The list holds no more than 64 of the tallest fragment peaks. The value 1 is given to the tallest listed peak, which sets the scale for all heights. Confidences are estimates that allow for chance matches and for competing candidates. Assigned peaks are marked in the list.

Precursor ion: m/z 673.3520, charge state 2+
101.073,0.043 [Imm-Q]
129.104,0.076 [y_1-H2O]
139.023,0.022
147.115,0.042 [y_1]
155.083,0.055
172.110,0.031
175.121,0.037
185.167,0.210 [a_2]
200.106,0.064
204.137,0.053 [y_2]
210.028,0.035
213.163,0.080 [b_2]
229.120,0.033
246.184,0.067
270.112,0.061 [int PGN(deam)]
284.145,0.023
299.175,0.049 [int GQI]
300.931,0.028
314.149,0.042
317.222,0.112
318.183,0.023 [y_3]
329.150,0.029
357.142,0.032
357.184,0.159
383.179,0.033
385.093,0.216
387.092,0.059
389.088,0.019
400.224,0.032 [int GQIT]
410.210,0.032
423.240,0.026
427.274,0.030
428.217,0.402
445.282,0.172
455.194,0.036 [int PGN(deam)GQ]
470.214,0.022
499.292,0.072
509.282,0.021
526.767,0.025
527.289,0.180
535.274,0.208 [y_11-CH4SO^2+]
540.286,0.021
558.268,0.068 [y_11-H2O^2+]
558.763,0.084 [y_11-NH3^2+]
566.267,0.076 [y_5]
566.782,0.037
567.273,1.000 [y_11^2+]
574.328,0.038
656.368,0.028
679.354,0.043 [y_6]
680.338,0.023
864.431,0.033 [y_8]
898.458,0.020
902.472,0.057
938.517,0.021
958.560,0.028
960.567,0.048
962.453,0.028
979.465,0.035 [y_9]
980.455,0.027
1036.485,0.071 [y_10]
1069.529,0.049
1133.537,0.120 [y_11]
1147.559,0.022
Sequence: LVPGN(deam)GQITM(ox)NGK, 98%
Modified residues: deamidation on N5 and oxidation on M10
Theoretical neutral mass: 1344.6708 Da
Precursor mass error: +13.9 ppm
Bond coverage: 9 of 12
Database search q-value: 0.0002
Protein: Small ribosomal subunit protein uS9 (rpsI, A0AB35FZT5)
Position in protein: 22-34
Species: Leuconostoc gelidum
Residues the ladder does not order: L1-V2, G6-Q7, T9-M10

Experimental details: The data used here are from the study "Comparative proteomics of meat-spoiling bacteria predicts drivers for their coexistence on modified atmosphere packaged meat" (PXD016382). The sample: material: bacterial cells; medium: meat simulation medium; time: exponential growth phase. Enzyme: trypsin. MS instrument: Q Exactive HF-X | fragmentation: HCD.